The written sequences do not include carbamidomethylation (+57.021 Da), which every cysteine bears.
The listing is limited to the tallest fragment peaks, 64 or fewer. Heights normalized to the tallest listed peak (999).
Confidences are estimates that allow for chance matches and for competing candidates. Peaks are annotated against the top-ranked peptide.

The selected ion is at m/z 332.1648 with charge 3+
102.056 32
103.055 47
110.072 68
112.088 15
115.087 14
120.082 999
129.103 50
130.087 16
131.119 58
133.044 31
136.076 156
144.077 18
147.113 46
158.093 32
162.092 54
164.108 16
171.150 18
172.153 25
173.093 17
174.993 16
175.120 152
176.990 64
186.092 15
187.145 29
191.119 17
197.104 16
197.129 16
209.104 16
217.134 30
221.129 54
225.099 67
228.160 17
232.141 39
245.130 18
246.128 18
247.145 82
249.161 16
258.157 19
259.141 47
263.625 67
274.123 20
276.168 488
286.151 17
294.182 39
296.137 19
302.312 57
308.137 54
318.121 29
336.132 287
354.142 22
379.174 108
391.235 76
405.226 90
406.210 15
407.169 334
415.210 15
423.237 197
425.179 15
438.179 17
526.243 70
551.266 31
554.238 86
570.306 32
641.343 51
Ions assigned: 175.120 = y1+ +R, 276.168 = y2+ +T, 423.237 = y3+ +F, 570.306 = y4+ +F, 641.343 = y5+ +A, 354.142 = b3+ +ESH, 425.179 = b4+ +A, 158.093 = y1-NH3+, 258.157 = y2-H2O+, 259.141 = y2-NH3+, 405.226 = y3-H2O+, 406.210 = y3-NH3+, 336.132 = b3-H2O+, 407.169 = b4-H2O+, 554.238 = b5-H2O+, 102.056 = a1+, 197.104 = int(SH-CO), 209.104 = int(HA), 225.099 = int(SH), 296.137 = int(SHA), 110.072 = imm. H, 112.088 = imm. R-NH3, 120.082 = imm. F
Candidate: ESHAFFTR (0.99)
Mods: none | Elemental formula: C45H63N13O13 | Calculated monoisotopic mass: 993.4668 Da | Matched intensity: 66% | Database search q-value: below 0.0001 | From protein: Cochlin (COCH, Q5EA64) | Position in protein: 518-525 | Taxon: Bos taurus | Observed mass: 993.473 Da

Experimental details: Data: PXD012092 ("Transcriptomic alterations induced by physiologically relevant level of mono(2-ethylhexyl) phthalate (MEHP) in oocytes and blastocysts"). The specimen is from Bos taurus. Pooled oocytes lysed in 8 M urea, reduced, alkylated, trypsin digested, desalted on Oasis HLB; nanoAcquity UPLC with a T3 HSS C18 column and a 155 min gradient; Q Exactive HF, DDA Top20. Conditions of this sample: material: in vitro matured oocytes (pool of 200). Peptides were generated by digestion with trypsin.